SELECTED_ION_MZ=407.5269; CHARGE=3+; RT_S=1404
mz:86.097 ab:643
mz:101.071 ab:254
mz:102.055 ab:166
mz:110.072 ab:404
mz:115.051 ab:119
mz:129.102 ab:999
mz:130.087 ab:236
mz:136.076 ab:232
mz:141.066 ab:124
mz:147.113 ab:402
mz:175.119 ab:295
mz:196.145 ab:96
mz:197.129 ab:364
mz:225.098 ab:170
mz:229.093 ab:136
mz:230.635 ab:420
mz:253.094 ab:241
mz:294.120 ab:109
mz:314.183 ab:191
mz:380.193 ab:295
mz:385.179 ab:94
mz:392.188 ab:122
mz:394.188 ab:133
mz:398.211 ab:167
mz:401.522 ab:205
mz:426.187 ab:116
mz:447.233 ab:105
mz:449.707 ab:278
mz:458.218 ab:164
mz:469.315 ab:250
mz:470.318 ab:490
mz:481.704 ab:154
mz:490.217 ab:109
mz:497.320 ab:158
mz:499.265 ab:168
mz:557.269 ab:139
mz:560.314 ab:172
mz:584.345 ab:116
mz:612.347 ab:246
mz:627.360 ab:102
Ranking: {"QLQEM(+15.99)DERR": 0.98}
Explained intensity: 30%
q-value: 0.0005
Species: Homo sapiens
Identified fragments:
86.097,imm L/I
101.071,a(1)
102.055,imm E
175.119,y(1)
230.635,y(3)++
394.188,y(6)-CH4SO++
401.522,precursor-H2O+++
426.187,y(6)++
458.218,y(7)-CH4SO++
481.704,y(7)-NH3++
490.217,y(7)++
557.269,y(4)-H2O

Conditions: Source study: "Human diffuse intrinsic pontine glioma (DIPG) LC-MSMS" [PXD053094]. This sample is of Homo sapiens origin. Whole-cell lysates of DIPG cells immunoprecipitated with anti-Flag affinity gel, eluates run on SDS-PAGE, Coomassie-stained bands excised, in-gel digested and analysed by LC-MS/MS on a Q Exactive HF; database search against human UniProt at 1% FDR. Sample details: material: anti-Flag immunoprecipitate from whole-cell lysate; extract: Flag affinity pull-down, SDS-PAGE gel bands. Digestion was done with trypsin. Spectra were recorded on Q Exactive HF using HCD fragmentation.